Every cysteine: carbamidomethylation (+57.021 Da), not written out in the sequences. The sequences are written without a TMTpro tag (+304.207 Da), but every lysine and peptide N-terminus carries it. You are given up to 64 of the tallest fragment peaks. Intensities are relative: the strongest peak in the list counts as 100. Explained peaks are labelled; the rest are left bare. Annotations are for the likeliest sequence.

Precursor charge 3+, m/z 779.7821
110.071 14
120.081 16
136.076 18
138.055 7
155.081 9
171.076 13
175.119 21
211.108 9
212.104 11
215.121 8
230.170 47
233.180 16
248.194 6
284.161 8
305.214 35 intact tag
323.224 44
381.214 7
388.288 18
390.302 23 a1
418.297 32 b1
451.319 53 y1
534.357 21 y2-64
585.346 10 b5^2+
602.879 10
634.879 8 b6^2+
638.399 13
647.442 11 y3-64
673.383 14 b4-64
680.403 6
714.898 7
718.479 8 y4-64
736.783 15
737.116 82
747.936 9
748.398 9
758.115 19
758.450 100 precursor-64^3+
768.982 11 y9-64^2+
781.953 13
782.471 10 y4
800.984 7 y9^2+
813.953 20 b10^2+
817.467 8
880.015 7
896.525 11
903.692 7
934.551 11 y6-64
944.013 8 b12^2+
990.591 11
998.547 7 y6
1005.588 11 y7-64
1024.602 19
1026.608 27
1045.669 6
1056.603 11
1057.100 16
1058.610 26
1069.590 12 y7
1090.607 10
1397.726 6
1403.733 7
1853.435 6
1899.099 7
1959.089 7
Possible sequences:
1) IM(+15.99)GDKVASEALM(+15.99)K - 99%
Mods: oxidation on M2 and oxidation on M12; Theoretical neutral mass: 2336.3265 Da; Explained intensity: 39%; Bond coverage: 8 of 12; Protein: Periostin (POSTN, Q15063); Measured neutral mass: 2336.324 Da; Order not fixed by the main ion series: M2-D4, S8-E9, L11-M12

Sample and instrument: Sampled organism(s): Homo sapiens. Proteins were subjected to digestion with trypsin. These are HCD spectra acquired on Orbitrap Exploris 480.